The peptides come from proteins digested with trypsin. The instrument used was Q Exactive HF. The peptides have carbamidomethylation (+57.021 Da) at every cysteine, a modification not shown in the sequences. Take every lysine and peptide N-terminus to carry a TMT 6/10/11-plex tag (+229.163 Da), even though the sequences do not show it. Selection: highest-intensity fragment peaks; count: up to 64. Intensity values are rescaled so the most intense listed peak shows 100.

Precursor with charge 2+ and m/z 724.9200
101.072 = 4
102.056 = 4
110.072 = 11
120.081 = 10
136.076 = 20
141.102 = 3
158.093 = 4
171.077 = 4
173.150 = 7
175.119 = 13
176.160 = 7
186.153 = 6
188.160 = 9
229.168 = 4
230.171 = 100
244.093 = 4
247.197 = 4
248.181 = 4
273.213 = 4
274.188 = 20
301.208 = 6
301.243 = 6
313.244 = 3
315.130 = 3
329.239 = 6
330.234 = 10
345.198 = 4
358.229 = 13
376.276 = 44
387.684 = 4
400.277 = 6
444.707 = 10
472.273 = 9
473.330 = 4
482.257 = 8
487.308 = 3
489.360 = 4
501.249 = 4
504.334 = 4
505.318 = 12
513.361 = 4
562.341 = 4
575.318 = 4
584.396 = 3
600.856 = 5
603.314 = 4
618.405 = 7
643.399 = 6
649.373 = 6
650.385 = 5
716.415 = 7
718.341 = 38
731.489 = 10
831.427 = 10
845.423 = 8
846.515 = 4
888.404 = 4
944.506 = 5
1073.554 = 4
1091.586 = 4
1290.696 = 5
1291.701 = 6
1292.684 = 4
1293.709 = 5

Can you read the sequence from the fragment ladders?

The precursor appears at m/z 724.9200 with charge 2+; its neutral mass is 1447.825 Da.

y series read C-terminus first; origin at water plus a proton (19.018):
y1 376.276: +357.258 = K(+229.16)
y2 505.318: +129.042 = E
y3 618.405: +113.087 = L/I
y4 731.489: +113.084 = L/I
y5 846.515: +115.026 = D
End of the y ladder to MH+: 602.32 = residues left unassigned

b ladder (N-terminus first), start = proton (1.007):
b1 358.229: +357.222 = Q with the terminal +229.16
b2 472.273: +114.044 = N
b3 603.314: +131.041 = M
b4 718.341: +115.027 = D
b5 831.427: +113.086 = L/I
b6 944.506: +113.079 = L/I
b7 1073.554: +129.048 = E
(MH+ - H2O) less the final b ion: 357.27 = K(+229.16)

matched_peptide = QNMDLLEK; calculated_mass = 1447.811 Da. The steps do not tell L from I, so the letters chosen there are not shown by the ladders.

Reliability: 90%
Assignments:
mz,ion
376.276,y1
505.318,y2
618.405,y3
731.489,y4
846.515,y5
358.229,b1
472.273,b2
603.314,b3
718.341,b4
831.427,b5
944.506,b6
1073.554,b7
487.308,y2-H2O
330.234,a1
575.318,a3
101.072,immonium Q
102.056,immonium E
230.171,intact tag